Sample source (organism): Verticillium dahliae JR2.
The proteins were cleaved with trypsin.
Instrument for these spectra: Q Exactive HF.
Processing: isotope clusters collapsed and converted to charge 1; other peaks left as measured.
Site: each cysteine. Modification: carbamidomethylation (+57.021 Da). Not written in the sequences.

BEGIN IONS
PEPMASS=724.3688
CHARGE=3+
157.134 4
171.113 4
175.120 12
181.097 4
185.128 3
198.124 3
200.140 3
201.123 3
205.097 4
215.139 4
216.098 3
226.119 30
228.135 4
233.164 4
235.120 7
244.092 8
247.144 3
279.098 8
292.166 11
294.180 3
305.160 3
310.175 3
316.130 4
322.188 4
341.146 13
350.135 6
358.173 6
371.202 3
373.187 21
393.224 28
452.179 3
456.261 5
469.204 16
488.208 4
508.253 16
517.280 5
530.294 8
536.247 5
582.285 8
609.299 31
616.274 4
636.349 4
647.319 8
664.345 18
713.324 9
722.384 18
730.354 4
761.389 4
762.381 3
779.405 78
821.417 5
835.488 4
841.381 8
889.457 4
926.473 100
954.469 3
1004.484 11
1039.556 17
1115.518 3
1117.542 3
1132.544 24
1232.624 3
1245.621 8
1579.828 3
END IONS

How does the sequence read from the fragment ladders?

In neutral form, the 3+ precursor at m/z 724.3688 has a mass of 2170.085 Da.

y series | from C-terminus | start H2O + H+ (19.018):
y1 175.120: +156.102 = R
y2 322.188: +147.068 = F
y3 393.224: +71.036 = A
y4 508.253: +115.029 = D
y5 609.299: +101.046 = T
y6 722.384: +113.085 = L/I
y7 779.405: +57.021 = G
y8 926.473: +147.068 = F
y9 1039.556: +113.083 = L/I
Interval from the last y ion to the full peptide (MH+): 1131.54 = a stretch that the mass alone does not identify

b ions read from the N-terminal end; the starting point is a proton (1.007):
b2 292.166: +291.159 = a gap consistent with K + Y
b4 517.280: +225.114 = a gap consistent with P + Q
b5 664.345: +147.065 = F
b7 889.457: +225.112 = a gap consistent with P + Q
b8 1004.484: +115.027 = D
b9 1132.544: +128.060 = Q
b10 1245.621: +113.077 = L/I

What the steps support is (291.159 Da)(225.114 Da)F(225.112 Da)DQLFGLTDAFR; they leave the rest open. Any L could be I.

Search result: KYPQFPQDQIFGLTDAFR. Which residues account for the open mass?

KY weighs 291.158, for the gap of 291.159.
PQ weighs 225.111, for the gap of 225.114.
PQ weighs 225.111, for the gap of 225.112.
Its calculated mass is 2170.085 Da, and the precursor gives 2170.085.

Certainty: 0.99
Fragment annotation:
internal GL 171.113
y1 175.120
internal PQ-CO 198.124
internal FG 205.097
internal LT 215.139
internal QD-CO 216.098
internal PQ 226.119
internal QD 244.092
b2 292.166
y2-NH3 305.160
y2 322.188
internal PQD 341.146
internal PQF 373.187
y3 393.224
internal PQDQ 469.204
y4 508.253
b4 517.280
internal YPQF 536.247
internal PQDQI 582.285
y5 609.299
a5 636.349
b5-NH3 647.319
b5 664.345
internal PQFPQD 713.324
y6 722.384
y7-NH3 762.381
y7 779.405
b7 889.457
y8 926.473
b8 1004.484
y9 1039.556
b9-NH3 1115.518
b9 1132.544
b10 1245.621